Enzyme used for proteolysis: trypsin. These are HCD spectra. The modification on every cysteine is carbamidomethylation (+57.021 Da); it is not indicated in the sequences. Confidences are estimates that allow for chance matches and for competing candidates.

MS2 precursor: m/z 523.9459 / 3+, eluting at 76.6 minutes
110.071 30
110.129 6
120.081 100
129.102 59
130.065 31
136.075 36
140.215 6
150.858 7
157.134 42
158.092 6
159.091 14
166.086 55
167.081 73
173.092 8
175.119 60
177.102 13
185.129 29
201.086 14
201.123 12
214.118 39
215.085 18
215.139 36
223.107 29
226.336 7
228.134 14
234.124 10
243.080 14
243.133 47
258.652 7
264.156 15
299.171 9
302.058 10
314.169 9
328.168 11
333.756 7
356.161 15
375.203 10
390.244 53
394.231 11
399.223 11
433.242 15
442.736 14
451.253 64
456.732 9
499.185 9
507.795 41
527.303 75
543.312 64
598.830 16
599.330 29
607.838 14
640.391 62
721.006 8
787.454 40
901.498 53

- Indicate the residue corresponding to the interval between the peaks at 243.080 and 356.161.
  The separation is 113.081, consistent with leucine or isoleucine (L/I) at residue mass 113.084.

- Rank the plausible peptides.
  [Gln->pyro-Glu]-QMLEALNFLHSKR
Match probability: 99%
Close rivals: none found

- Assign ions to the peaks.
  110.071 [immonium H]; 120.081 [immonium F]; 157.134 [internal AL-CO]; 158.092 [y1-NH3]; 173.092 [internal EA-CO]; 175.119 [y1]; 185.129 [internal AL]; 201.086 [internal EA]; 215.085 [a2]; 215.139 [internal LE-CO]; 228.134 [internal LN]; 243.080 [b2]; 243.133 [internal LE]; 264.156 [y4++]; 299.171 [internal ALN]; 314.169 [internal LEA]; 328.168 [a3]; 356.161 [b3]; 375.203 [internal LNF]; 390.244 [y3]; 394.231 [y6++]; 442.736 [y7-NH3++]; 451.253 [y7++]; 507.795 [y8++]; 527.303 [y4]; 543.312 [y9++]; 598.830 [y10-H2O++]; 607.838 [y10++]; 640.391 [y5]; 787.454 [y6]; 901.498 [y7]